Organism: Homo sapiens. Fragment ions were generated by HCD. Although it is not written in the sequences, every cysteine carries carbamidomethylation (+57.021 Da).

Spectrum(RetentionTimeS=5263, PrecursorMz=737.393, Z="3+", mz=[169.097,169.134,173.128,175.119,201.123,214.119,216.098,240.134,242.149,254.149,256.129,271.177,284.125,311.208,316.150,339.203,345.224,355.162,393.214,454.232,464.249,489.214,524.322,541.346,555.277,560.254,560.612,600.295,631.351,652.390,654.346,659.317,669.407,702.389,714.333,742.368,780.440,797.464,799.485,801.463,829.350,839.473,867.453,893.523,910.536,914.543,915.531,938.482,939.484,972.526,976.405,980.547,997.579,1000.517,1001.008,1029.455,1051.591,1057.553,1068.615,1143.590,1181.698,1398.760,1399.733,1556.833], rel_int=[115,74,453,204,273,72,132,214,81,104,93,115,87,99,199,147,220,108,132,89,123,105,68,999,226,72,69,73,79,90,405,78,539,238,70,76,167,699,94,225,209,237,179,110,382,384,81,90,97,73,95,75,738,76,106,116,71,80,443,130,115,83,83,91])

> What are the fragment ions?
175.119 y1, 345.224 y3, 541.346 y5, 271.177 y5 2+, 669.407 y6, 797.464 y7, 997.579 y9, 1068.615 y10, 1181.698 y11, 1398.760 y13, 1556.833 y15, 201.123 b2, 316.150 b3, 555.277 b6, 654.346 b7, 524.322 y5-NH3, 780.440 y7-NH3, 893.523 y8-NH3, 980.547 y9-NH3, 1051.591 y10-NH3, 173.128 a2, 169.097 internal PA, 216.098 internal SAG, 240.134 internal PAA, 242.149 internal LQ, 254.149 internal PVG, 284.125 internal DPA, 339.203 internal PAAV, 355.162 internal DPAA

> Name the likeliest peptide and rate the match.
SLDPAAVSAGCLASLQQPVGIR [near certain]

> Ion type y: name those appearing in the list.
y1, y3, y5, y6, y7, y9, y10, y11, y13 and y15.

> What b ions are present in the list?
b2, b3, b6 and b7.